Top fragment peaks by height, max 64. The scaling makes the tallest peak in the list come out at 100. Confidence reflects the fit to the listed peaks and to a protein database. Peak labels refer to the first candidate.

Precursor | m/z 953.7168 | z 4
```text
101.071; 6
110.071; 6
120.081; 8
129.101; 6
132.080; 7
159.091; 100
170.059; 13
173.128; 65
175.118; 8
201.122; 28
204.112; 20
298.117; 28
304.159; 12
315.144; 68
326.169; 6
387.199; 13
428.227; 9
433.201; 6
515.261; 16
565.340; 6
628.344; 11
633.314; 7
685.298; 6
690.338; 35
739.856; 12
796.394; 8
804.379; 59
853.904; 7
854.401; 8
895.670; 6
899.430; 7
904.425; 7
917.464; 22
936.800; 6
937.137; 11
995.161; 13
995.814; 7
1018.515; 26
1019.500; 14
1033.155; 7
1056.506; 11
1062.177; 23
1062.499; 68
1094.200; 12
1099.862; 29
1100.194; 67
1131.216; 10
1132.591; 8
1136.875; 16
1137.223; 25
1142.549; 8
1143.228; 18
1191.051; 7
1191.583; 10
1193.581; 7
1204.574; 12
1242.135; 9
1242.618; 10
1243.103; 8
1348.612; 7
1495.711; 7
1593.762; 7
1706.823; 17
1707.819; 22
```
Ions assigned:
175.118 → y1
304.159 → y2
433.201 → y3
633.314 → y5
690.338 → y6
804.379 → y7
917.464 → y8
1018.515 → y9
1706.823 → y15
853.904 → y15²⁺
936.800 → y24³⁺
1033.155 → y27³⁺
1062.177 → y28³⁺
1099.862 → y29³⁺
1142.549 → y30³⁺
1204.574 → y31³⁺
201.122 → b2
387.199 → b3
515.261 → b4
628.344 → b5
1242.618 → y11-H2O
899.430 → b8-H2O
1495.711 → b26-H2O²⁺
173.128 → a2
315.144 → internal-WQ
326.169 → internal-PID
428.227 → internal-WQL
101.071 → imm(Q)
110.071 → imm(H)
120.081 → imm(F)
159.091 → imm(W)
854.401 → y15²⁺ M+1
937.137 → y24³⁺ M+1
1100.194 → y29³⁺ M+1
1707.819 → y15 M+1
ID: TVWQLSDSSPIDHLNFHKPDFSELTLNGSLEER, very strong, 99%
Modifications: none | Elemental formula: C169H255N45O56 | Monoisotopic mass: 3810.8489 Da | Precursor error: -2.8 ppm | Matched intensity: 67% | Protein's organism: Homo sapiens | Measured neutral mass: 3810.838 Da | Residues the ladder does not order: T1-V2, D7-S9, P10-K18, P19-L24, S29-L30

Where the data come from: Sample: Homo sapiens. Sample conditions: extract: whole proteome; method: triplex SILAC (light/medium/heavy), basic reversed-phase fractionation, Q Exactive; silac mix: light lenalidomide 1 uM, medium lenalidomide 10 uM, heavy DMSO; fraction: 20. The proteins underwent trypsin digestion. Ion dissociation was performed by HCD.